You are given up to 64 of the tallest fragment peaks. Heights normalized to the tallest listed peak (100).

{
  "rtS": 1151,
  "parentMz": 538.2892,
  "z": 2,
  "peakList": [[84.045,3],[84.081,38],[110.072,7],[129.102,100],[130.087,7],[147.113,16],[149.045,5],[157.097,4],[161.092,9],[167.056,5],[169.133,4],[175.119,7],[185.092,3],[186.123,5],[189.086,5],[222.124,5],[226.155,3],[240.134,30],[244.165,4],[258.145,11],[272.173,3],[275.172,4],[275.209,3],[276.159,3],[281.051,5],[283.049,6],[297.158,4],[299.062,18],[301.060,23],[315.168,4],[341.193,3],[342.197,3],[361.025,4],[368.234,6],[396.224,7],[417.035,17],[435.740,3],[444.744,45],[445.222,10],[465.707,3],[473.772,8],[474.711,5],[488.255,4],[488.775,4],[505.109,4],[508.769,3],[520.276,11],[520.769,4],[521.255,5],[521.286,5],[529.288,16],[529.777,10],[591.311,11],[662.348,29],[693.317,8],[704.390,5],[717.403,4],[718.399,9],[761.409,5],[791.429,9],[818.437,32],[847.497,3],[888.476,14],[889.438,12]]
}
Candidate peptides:
1) EKGVAASSAQK [99%]
Elemental formula: C44H78N14O17
Calculated monoisotopic mass: 1074.5669 Da
Precursor mass error: -2.9 ppm
Explained intensity: 52%
Bond coverage: 8 of 10
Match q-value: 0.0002
From protein: ATP-dependent RNA helicase DDX55 (DDX55, Q8NHQ9)
Position in protein: 227-237
Protein's organism: Homo sapiens
Assigned peaks:
* 84.045 = Imm-E-H2O
* 84.081 = Imm-K-NH3
* 129.102 = y1-H2O
* 130.087 = y1-NH3
* 147.113 = y1
* 240.134 = b2-H2O
* 258.145 = b2
* 275.172 = y2
* 297.158 = b3-H2O
* 315.168 = b3
* 396.224 = b4-H2O
* 473.772 = y10²⁺
* 520.276 = y5
* 529.288 = prec-H2O²⁺
* 529.777 = prec-NH3²⁺
* 591.311 = y6
* 662.348 = y7
* 761.409 = y8
* 818.437 = y9

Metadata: The sample derives from Homo sapiens. Sample conditions: material: anti-Flag immunoprecipitate from whole-cell lysate; extract: Flag affinity pull-down, SDS-PAGE gel bands. Digestion enzyme: trypsin. Peptides were fragmented with HCD and the spectra were recorded on Q Exactive HF.